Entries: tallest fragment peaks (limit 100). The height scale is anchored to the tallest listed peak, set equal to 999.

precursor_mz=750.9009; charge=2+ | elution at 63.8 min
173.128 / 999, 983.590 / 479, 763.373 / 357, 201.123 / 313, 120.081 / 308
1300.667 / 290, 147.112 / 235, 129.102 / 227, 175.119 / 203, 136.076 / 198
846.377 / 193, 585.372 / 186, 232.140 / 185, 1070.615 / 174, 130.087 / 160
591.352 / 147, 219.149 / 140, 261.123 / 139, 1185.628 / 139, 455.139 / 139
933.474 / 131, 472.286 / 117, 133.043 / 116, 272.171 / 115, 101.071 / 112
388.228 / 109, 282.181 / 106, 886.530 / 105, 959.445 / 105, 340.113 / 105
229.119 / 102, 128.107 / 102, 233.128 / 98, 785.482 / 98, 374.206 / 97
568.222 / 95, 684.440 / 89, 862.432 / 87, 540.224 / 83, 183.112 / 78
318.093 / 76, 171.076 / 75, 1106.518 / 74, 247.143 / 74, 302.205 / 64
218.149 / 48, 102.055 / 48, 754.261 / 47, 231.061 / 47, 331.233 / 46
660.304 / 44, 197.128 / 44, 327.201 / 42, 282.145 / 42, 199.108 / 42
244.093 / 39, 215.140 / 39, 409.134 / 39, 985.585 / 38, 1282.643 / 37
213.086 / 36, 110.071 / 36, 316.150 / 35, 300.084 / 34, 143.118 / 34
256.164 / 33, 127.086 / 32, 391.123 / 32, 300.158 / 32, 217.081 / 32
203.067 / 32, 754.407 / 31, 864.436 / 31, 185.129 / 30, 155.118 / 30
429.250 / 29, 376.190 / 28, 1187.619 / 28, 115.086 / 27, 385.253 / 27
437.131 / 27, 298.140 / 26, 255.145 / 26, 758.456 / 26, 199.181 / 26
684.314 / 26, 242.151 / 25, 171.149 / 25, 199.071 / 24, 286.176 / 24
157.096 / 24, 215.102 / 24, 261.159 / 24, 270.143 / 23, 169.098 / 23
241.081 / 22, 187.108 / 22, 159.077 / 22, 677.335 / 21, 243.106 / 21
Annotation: 173.128 a2; 175.119 y1; 183.112 b2-H2O; 201.123 b2; 255.145 y2-NH3; 272.171 y2; 298.140 b3-H2O; 300.084 int. DDS-H2O; 316.150 b3; 318.093 int. DDS; 385.253 y3; 472.286 y4; 585.372 y5; 684.440 y6; 785.482 y7; 886.530 y8; 983.590 y9; 1070.615 y10; 1185.628 y11; 1282.643 y12-H2O; 1300.667 y12
Plausible peptides:
1) TVDDSPTTVLSLPR	confident, 99%
Mods: none
Elemental formula: C64H109N17O24
Theoretical neutral mass: 1499.7831 Da
Precursor mass error: +2.7 ppm
Share of listed intensity explained: 39%
Backbone bonds with an ion: 12 of 13
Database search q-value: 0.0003
Organism: Phaeodactylum tricornutum
Residues the ladder does not order: T1-V2

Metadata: Source species: Phaeodactylum tricornutum. Sample details: strain: Pt1 CCMP2561; material: cells; time: 7 days. Digest: trypsin. Which instrument and fragmentation? Q Exactive HF and HCD.